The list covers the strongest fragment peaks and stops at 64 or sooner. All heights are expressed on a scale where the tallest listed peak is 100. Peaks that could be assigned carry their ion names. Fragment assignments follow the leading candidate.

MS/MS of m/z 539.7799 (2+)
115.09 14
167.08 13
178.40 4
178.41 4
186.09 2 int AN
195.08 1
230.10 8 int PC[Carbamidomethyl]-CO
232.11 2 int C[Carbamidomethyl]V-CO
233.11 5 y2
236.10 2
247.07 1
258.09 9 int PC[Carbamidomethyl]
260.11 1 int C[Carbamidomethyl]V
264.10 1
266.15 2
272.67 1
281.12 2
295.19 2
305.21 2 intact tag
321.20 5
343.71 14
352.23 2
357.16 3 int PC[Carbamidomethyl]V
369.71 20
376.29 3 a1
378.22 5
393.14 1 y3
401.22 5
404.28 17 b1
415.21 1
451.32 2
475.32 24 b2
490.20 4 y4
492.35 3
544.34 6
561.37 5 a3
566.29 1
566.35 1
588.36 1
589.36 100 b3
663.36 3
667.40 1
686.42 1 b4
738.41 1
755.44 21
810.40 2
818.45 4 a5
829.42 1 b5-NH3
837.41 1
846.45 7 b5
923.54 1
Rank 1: [TMTpro]-VANPC[Carbamidomethyl]VD
How sure: highly likely
Not ruled out: nothing close
Monoisotopic mass: 1077.5449 Da; Mass error: +0.3 ppm; Matched intensity: 58%; Cleavages seen: 5 of 6; Protein: Antithrombin-III (SERPINC1, P41361); Protein positions: 459-465; Precursor neutral mass: 1077.545 Da; Order not fixed by the main ion series: V6-D7

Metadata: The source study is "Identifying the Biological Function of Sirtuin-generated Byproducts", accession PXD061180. The sample material stems from Homo sapiens. Experimental condition: strain: HCT116; material: cell lysate; extract: soluble fraction after 48-58 °C heat gradient; multiplexed treatments: water control, O-acetyl-ADP-ribose, ADP-ribose, nicotinamide, NAD, AMP (1 mM each). Proteins were cut into peptides with trypsin. Instrument used: Orbitrap Fusion Lumos. Fragmentation used: HCD.